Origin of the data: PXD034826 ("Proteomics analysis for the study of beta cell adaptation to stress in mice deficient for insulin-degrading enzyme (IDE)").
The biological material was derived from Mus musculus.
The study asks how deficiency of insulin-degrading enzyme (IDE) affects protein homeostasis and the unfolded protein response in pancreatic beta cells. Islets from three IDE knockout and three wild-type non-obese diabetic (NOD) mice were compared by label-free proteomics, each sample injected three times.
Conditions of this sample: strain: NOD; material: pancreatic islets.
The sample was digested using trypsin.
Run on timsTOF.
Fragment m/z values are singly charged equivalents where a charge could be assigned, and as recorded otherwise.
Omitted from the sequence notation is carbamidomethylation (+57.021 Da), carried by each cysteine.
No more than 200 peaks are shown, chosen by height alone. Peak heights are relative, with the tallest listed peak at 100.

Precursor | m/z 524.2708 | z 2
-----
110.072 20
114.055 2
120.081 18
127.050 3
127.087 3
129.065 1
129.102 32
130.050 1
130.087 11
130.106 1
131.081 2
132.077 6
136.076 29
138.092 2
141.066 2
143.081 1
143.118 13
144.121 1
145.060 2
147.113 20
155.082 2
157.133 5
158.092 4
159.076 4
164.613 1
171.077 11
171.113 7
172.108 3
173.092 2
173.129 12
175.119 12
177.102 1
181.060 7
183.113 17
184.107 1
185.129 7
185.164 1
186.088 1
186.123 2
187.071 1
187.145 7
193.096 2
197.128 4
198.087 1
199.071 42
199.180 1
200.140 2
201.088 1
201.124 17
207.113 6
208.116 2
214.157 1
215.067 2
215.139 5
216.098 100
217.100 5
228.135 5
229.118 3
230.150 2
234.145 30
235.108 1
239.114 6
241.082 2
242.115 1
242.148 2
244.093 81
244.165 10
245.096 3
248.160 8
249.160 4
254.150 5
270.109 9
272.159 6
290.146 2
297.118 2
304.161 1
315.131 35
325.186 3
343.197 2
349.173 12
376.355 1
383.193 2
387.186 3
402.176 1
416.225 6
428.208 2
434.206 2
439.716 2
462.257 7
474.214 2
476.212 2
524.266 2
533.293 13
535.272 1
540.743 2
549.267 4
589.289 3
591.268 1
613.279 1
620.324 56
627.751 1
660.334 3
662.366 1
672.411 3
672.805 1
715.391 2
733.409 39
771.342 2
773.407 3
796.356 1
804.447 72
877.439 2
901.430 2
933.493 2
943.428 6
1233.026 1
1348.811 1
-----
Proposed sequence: ENALSSEAVK (confidence 90%) or NEALSSEAVK (confidence 5%)
The order of two neighbouring residues is in doubt.
Mods: none
Theoretical neutral mass: 1046.5244 Da
Error: +2.5 ppm
Backbone bonds with an ion: 5 of 9
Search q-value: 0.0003
Protein: Beta-gamma crystallin domain containing 3 (Crybg3, A0A338P6N4)
Taxon: Mus musculus
Neutral mass: 1046.527 Da
Order taken from the database: E1-N2, S6-V9
Peak assignments for the first candidate: 129.102 y_1-H2O; 130.087 y_1-NH3; 130.106 y_1-H2O isotope; 143.118 int AV-CO; 144.121 int AV-CO isotope; 147.113 y_1; 157.133 int AL-CO; 158.092 int NA-CO; 171.113 int AV; 173.092 int EA-CO; 173.129 int LS-CO; 183.113 int LS-H2O; 185.129 int AL; 186.088 int NA; 201.088 int EA; 201.124 int LS; 216.098 a_2; 217.100 a_2 isotope; 244.093 b_2; 245.096 b_2 isotope; 254.150 int ALS-H2O; 272.159 int ALS; 297.118 b_3-H2O; 315.131 b_3; 387.186 int SEAV; 533.293 y_5; 620.324 y_6; 733.409 y_7; 804.447 y_8; 901.430 b_9